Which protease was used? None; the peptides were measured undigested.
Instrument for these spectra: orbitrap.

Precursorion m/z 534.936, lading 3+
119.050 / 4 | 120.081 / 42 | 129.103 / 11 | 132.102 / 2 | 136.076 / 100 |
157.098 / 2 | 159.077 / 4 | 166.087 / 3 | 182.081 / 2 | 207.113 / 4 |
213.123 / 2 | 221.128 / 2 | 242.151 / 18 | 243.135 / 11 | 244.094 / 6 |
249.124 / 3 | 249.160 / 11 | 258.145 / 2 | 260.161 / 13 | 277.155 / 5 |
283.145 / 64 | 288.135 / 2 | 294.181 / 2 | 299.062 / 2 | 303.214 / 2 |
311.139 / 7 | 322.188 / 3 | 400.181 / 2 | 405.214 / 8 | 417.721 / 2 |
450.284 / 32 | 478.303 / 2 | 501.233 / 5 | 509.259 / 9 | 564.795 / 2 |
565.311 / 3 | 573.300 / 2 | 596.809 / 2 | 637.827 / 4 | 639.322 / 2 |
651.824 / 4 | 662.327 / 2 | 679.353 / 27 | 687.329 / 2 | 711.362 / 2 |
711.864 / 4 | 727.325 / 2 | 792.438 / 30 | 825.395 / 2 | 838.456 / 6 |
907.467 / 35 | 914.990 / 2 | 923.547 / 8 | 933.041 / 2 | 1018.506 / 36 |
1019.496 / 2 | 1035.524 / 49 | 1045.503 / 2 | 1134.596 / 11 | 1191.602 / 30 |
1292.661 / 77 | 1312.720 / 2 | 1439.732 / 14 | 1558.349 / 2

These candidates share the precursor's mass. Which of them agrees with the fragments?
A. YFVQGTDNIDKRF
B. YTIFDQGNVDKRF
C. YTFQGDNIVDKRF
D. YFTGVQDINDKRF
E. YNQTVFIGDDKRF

(D)
The matched b and y ions number 9 for A, 5 for B, 6 for C, 12 for D and 5 for E.

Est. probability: 99%
Labelled peaks:
| m/z | ion |
|---|---|
| 166.087 | y1 |
| 322.188 | y2 |
| 450.284 | y3 |
| 565.311 | y4 |
| 679.353 | y5 |
| 792.438 | y6 |
| 907.467 | y7 |
| 1035.524 | y8 |
| 1134.596 | y9 |
| 1292.661 | y11 |
| 1439.732 | y12 |
| 311.139 | b2 |
| 662.327 | y5-17 |
| 1018.506 | y8-17 |
| 509.259 | y8-18^2+ |
| 637.827 | y11-18^2+ |
| 711.362 | y12-18^2+ |
| 283.145 | a2 |
| 129.103 | internal GV-28 |
| 157.098 | internal GV |
| 159.077 | internal TG |
| 221.128 | internal FT-28 |
| 244.094 | internal QD |
| 249.124 | internal FT |
| 258.145 | internal TGV |
| 400.181 | internal GVQD |
| 405.214 | internal FTGV |
| 120.081 | imm(F) |
| 136.076 | imm(Y) |